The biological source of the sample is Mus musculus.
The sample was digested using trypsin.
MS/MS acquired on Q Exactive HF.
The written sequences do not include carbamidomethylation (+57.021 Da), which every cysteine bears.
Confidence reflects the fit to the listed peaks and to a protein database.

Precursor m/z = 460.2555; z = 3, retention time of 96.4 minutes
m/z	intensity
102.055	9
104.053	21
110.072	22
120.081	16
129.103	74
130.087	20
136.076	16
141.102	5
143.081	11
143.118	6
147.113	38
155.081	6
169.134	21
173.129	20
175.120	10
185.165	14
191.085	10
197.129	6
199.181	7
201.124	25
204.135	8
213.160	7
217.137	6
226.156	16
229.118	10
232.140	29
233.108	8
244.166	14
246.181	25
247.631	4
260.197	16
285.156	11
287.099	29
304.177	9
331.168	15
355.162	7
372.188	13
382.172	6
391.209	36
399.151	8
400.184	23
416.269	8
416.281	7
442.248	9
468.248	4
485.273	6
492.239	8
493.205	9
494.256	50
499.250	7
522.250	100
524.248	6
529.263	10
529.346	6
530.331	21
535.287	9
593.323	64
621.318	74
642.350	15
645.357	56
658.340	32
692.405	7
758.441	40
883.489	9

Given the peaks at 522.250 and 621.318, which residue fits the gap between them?
The step is 99.068; valine (V) has residue mass 99.068 and matches it.

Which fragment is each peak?
104.053 -> immonium M, 120.081 -> immonium F, 129.103 -> y1-H2O, 130.087 -> y1-NH3, 147.113 -> y1, 246.181 -> y2, 285.156 -> int(NGI), 287.099 -> int(DNG), 304.177 -> b2, 391.209 -> b3, 400.184 -> int(IDNG), 494.256 -> a4, 522.250 -> b4, 530.331 -> y5, 593.323 -> a5, 621.318 -> b5, 645.357 -> y6, 758.441 -> y7

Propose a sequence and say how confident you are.
RFSMVIDNGIVK, probability 99%

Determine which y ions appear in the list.
y1, y2, y5, y6 and y7.

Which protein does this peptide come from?
Peroxiredoxin-5, mitochondrial (Prdx5, P99029), residues 176 to 187.